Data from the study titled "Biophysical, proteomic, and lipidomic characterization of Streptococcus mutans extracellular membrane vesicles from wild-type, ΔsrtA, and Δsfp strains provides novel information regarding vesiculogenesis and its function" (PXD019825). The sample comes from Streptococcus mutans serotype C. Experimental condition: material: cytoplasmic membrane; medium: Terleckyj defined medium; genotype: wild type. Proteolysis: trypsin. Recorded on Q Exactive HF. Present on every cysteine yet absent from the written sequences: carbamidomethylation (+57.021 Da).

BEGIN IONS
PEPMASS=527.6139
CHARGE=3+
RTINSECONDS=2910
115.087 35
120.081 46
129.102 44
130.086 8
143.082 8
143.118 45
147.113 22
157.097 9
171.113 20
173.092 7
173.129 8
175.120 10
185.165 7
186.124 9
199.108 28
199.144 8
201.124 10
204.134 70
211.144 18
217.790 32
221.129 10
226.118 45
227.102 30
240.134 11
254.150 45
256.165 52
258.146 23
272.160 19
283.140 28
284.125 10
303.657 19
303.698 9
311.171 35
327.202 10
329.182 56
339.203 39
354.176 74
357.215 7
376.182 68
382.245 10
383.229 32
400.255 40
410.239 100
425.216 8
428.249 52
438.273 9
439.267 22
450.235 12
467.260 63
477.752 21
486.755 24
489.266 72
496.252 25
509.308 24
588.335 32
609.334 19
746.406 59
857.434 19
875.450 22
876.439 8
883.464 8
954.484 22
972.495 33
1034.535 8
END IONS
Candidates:
1) AAPQGAIPEGTVIGDGK | 99%
Calculated monoisotopic mass: 1579.8206 Da | Intensity explained: 49% | Cleavages seen: 12 of 16 | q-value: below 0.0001 | Organism: Streptococcus mutans | Precursor neutral mass: 1579.820 Da | Stretches of unproven order: Q4-G5, G10-T11, G14-D15
Assignments: 354.176 -> internal-APQG; 489.266 -> y5+; 204.134 -> y2+; 376.182 -> y4+; 467.260 -> internal-PQGAI; 746.406 -> y8+; 129.102 -> y1-H2O+; 339.203 -> internal-GAIP; 115.087 -> a2+; 972.495 -> y10+; 588.335 -> y6+; 283.140 -> internal-PQG; 496.252 -> b6+; 486.755 -> y10++; 258.146 -> internal-GTV; 147.113 -> y1+; 875.450 -> y9+; 954.484 -> y10-H2O+; 477.752 -> y10-H2O++; 857.434 -> y9-H2O+; 609.334 -> b7+; 240.134 -> b3+; 284.125 -> internal-PEG; 186.124 -> y2-H2O+; 143.082 -> b2+; 425.216 -> b5+; 130.086 -> y1-NH3+